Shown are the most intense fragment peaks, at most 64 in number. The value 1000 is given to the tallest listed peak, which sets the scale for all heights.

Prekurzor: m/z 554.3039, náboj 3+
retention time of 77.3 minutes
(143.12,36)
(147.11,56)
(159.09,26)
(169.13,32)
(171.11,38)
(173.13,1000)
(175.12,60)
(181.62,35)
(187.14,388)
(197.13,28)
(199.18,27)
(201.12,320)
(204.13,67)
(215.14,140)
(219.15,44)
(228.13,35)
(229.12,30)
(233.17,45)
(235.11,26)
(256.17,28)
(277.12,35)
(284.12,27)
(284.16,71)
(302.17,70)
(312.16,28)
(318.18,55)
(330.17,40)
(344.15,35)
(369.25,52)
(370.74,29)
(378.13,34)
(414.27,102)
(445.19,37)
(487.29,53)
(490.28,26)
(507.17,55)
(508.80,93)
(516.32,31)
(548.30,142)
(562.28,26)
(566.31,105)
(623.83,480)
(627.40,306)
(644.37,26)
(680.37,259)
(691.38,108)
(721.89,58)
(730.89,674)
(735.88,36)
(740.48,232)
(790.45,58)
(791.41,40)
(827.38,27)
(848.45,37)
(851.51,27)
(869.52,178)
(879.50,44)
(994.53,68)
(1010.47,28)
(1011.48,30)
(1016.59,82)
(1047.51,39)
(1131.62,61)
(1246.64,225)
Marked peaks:
147.11 → y1
173.13 → a2
187.14 → int(LT-CO)
197.13 → int(LT-H2O)
201.12 → b2
204.13 → y2
215.14 → int(LT)
229.12 → int(ID)
277.12 → int(FE)
284.16 → b3-H2O
302.17 → b3
312.16 → int(TID-H2O)
330.17 → int(TID)
344.15 → int(IDD)
370.74 → y7^2
378.13 → int(DDF)
414.27 → y4
445.19 → int(TIDD)
507.17 → int(DDFE)
508.80 → y9^2
548.30 → precursor-H2O^3
566.31 → y10^2
623.83 → y11^2
627.40 → y6
680.37 → y12^2
721.89 → y13-H2O^2
730.89 → y13^2
740.48 → y7
851.51 → y8-H2O
869.52 → y8
1016.59 → y9
1131.62 → y10
1246.64 → y11
Ranked matches:
#1 SLTIDDFEIGRPLGK (0.99)
Calculated monoisotopic mass: 1659.8832 Da | Precursor error: +4.0 ppm | Matched intensity: 82% | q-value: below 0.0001 | Precursor neutral mass: 1659.890 Da | Stretches of unproven order: S1-L2, G10-R11, P12-L13
Another precursor seems to contribute: IGFVGFPSVGK (2+, m/z 554.32): b2 171.11, b3 318.18, y5 487.29, y7 691.38, y8 790.45, y10 994.53

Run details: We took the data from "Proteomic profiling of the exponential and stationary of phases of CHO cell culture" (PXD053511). This one is from Cricetulus griseus. Conditions of this sample: strain: CHO-K1GS (non-antibody producing); material: cell pellet; medium: CD FortiCHO with 4 mM L-glutamine; treatment: cycloheximide before harvest; dose: 100 µg/ml for 5 min; time: 96 h (exponential phase). Digestion protease: trypsin. Fragment spectra were generated by HCD and measured on Orbitrap Eclipse.